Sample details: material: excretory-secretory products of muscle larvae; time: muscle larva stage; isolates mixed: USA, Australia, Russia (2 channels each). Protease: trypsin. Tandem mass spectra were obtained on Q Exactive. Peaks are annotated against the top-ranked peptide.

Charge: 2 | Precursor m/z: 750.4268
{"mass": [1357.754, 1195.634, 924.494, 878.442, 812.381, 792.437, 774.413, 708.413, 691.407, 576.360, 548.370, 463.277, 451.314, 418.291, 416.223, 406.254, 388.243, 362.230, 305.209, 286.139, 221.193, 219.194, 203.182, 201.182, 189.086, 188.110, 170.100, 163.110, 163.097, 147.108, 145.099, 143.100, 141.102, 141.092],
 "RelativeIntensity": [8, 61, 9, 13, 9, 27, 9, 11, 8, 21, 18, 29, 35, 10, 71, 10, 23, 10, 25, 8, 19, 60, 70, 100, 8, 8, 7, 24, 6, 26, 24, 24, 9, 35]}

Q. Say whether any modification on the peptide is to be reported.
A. Yes, namely an iTRAQ 8-plex tag on the N-terminus and an iTRAQ 8-plex tag on K8.

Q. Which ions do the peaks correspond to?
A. y1 451.31, y3 708.41, y5 924.49, b1 406.25, b2 463.28, b3 576.36, b5 792.44, a3 548.37, tag ion 305.21

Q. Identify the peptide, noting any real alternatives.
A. (itraq8)-TGLTDEQK(itraq8)
ID confidence: fairly high